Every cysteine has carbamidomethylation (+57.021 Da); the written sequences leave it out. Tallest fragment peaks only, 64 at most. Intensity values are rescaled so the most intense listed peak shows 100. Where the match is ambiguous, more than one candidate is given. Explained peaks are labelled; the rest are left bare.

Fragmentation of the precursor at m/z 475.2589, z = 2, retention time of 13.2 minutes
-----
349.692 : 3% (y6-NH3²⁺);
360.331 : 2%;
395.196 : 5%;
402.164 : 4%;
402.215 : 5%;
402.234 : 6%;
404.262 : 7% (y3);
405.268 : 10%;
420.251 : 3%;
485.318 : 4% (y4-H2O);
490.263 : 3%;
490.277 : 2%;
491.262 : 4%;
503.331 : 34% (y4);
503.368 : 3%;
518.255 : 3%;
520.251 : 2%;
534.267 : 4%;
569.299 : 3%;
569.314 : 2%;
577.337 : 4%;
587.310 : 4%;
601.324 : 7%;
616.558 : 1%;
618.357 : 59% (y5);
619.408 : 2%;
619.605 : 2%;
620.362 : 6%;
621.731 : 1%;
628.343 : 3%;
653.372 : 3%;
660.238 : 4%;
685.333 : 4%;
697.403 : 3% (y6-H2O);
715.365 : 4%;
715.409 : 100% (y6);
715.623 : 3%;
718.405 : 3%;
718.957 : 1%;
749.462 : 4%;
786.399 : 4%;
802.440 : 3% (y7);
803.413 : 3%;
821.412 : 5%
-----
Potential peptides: {"FSPDVTRK": 0.99}
Modifications: none
Chemical formula: C42H68N12O13
Error: +0.4 ppm
Cleavages seen: 5 of 7
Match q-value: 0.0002
Measured neutral mass: 948.503 Da
Stretches of unproven order: T6-K8

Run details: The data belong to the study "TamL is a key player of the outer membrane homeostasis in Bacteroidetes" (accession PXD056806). The sample analysed here came from Flavobacterium johnsoniae. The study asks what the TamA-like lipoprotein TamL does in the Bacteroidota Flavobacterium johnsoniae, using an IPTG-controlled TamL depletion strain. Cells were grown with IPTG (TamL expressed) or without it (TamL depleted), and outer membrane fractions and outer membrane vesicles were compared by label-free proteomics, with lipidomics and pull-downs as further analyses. Conditions of this sample: medium: CYE medium. Proteolysis was carried out with trypsin. Instrument for these spectra: timsTOF Pro.